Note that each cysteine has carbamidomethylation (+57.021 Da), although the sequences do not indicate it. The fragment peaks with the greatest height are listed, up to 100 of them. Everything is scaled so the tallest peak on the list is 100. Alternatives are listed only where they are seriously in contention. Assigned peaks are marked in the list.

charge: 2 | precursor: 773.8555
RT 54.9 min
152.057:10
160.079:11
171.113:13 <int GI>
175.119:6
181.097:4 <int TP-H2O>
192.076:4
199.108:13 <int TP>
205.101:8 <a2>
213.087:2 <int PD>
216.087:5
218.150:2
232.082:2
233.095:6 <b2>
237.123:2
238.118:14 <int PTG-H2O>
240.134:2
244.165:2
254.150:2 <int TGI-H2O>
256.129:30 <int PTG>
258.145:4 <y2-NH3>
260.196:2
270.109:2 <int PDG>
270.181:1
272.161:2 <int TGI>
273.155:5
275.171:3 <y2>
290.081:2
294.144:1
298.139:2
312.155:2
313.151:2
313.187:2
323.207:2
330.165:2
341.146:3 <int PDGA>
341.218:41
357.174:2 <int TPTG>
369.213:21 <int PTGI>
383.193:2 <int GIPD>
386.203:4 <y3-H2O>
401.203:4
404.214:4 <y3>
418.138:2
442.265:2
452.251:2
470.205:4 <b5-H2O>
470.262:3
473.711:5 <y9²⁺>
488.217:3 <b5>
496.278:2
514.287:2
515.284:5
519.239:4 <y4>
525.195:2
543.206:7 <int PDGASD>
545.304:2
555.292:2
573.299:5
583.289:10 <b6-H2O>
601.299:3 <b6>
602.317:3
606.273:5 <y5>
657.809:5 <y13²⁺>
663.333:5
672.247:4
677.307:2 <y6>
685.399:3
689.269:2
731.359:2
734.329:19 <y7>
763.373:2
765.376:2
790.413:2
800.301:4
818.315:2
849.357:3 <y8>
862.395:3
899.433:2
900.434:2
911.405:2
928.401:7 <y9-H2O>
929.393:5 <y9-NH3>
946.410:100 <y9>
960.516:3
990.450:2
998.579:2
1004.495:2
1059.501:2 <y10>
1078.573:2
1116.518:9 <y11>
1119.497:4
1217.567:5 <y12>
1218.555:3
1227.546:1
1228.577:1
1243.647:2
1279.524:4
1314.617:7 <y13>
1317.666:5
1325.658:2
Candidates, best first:
  MTPTGIPDGASDEQK (confidence 0.99)
Formula: C63H103N17O26S
Error: -1.1 ppm
Matched intensity: 61%
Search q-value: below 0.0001
Protein: Muticopper oxidase domain protein (SPO3671, Q5LM92)
Taxon: Ruegeria pomeroyi
Order taken from the database: M1-T2, Q14-K15

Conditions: The study covers Alteromonas macleodii and Ruegeria pomeroyi DSS-3. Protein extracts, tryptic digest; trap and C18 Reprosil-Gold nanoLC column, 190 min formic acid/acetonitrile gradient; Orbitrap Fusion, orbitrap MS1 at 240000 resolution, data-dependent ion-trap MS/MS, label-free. Digestion: trypsin. MS/MS acquired on Orbitrap Fusion.